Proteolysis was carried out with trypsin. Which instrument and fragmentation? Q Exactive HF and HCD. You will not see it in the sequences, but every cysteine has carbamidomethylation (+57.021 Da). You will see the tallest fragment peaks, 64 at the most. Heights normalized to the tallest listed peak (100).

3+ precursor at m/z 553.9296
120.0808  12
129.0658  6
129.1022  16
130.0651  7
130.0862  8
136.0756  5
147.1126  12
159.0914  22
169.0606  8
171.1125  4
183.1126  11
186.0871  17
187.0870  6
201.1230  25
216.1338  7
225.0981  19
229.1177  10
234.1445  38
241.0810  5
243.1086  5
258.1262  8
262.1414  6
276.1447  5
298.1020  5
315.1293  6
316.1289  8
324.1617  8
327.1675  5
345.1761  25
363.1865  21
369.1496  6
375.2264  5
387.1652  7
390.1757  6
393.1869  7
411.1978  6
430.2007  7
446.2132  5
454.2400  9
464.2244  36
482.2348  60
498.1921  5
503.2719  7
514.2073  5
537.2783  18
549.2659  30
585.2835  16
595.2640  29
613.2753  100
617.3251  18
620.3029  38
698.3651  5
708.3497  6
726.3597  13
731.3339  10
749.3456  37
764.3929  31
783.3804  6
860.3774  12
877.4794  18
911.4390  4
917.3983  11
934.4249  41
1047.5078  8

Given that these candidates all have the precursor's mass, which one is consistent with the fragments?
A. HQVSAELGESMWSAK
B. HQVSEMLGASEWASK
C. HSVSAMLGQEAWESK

Option: C; peptide: HSVSAMLGQEAWESK. Matches among the b and y ions: 1 for A, 3 for B and 15 for C.

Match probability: 99%
Fragment annotation:
| m/z | ion |
|---|---|
| 147.1126 | y(1) |
| 234.1445 | y(2) |
| 363.1865 | y(3) |
| 549.2659 | y(4) |
| 620.3029 | y(5) |
| 749.3456 | y(6) |
| 934.4249 | y(8) |
| 1047.5078 | y(9) |
| 446.2132 | y(12)(3+) |
| 225.0981 | b(2) |
| 411.1978 | b(4) |
| 482.2348 | b(5) |
| 613.2753 | b(6) |
| 726.3597 | b(7) |
| 783.3804 | b(8) |
| 911.4390 | b(9) |
| 129.1022 | y(1)-H2O |
| 130.0862 | y(1)-NH3 |
| 216.1338 | y(2)-H2O |
| 345.1761 | y(3)-H2O |
| 731.3339 | y(6)-H2O |
| 860.3774 | y(7)-NH3 |
| 430.2007 | y(7)-H2O(2+) |
| 917.3983 | y(8)-NH3 |
| 393.1869 | b(4)-H2O |
| 464.2244 | b(5)-H2O |
| 595.2640 | b(6)-H2O |
| 708.3497 | b(7)-H2O |
| 454.2400 | a(5) |
| 585.2835 | a(6) |
| 698.3651 | a(7) |
| 171.1125 | int. LG |
| 186.0871 | int. GQ |
| 315.1293 | int. GQE |
| 316.1289 | int. WE |
| 387.1652 | int. EAW |
| 159.0914 | imm(W) |